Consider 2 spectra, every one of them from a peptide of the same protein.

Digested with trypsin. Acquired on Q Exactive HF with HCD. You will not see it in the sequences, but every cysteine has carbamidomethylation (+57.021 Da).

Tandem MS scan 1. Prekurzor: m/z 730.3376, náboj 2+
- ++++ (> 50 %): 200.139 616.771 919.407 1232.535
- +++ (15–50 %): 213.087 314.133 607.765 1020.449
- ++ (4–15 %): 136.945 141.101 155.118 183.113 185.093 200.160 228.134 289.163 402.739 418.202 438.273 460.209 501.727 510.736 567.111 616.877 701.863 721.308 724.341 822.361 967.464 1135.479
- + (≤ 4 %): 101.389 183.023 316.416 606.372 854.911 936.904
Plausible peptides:
1. NIPDTPTSSEENR, 99%
Annotated peaks: 289.163 (y2) | 418.202 (y3) | 721.308 (y6) | 822.361 (y7) | 919.407 (y8) | 460.209 (y8 2+) | 1020.449 (y9) | 510.736 (y9 2+) | 1135.479 (y10) | 1232.535 (y11) | 616.771 (y11 2+) | 228.134 (b2) | 501.727 (y9-H2O 2+) | 607.765 (y11-H2O 2+) | 200.139 (a2) | 185.093 (int PD-CO) | 213.087 (int PD) | 314.133 (int PDT)

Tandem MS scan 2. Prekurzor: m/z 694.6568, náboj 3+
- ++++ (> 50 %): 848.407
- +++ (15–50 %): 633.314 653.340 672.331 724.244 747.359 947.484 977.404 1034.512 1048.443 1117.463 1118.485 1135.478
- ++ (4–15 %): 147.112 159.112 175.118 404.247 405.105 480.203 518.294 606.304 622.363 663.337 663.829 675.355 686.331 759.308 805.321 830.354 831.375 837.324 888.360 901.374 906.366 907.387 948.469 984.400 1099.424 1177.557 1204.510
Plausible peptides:
1. FADNHGYTAASVTNDNSGLK, 99%
Annotated peaks: 147.112 (y1) | 159.112 (y3 2+) | 404.247 (y4) | 518.294 (y5) | 633.314 (y6) | 747.359 (y7) | 848.407 (y8) | 947.484 (y9) | 1034.512 (y10) | 805.321 (b7) | 906.366 (b8) | 977.404 (b9) | 1048.443 (b10) | 1135.478 (b11) | 831.375 (y8-NH3) | 888.360 (b8-H2O) | 480.203 (b9-H2O 2+) | 1117.463 (b11-H2O)

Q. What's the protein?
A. Sucrase-isomaltase, intestinal (Sis, F8VQM5, Mus musculus).